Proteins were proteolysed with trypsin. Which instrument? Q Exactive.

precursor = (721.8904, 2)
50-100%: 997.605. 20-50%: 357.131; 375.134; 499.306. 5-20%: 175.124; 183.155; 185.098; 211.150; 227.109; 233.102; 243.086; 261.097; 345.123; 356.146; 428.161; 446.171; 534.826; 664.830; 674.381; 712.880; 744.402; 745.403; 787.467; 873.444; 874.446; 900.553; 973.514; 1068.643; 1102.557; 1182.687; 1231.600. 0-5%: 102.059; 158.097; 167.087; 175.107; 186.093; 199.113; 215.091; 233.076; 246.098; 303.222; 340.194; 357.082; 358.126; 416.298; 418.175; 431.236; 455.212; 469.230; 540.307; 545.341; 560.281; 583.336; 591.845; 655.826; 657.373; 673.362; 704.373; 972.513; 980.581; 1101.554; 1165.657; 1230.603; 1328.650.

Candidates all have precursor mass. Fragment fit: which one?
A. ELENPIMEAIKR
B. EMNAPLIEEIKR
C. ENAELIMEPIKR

Answer: B
Matches (b and y ions) = 4 for A, 14 for B and 4 for C.

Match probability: 99%
Fragment annotation: 997.605 y8, 499.306 y8(2+), 375.134 b3, 674.381 y5, 787.467 y6, 1182.687 y10, 1068.643 y9, 900.553 y7, 428.161 b4-H2O, 446.171 b4, 712.880 p-H2O(2+), 534.826 y9(2+), 545.341 y4, 418.175 a4, 416.298 y3, 591.845 y10(2+), 657.373 y11(2+), 980.581 y8-NH3, 1165.657 y10-NH3, 583.336 y10-NH3(2+)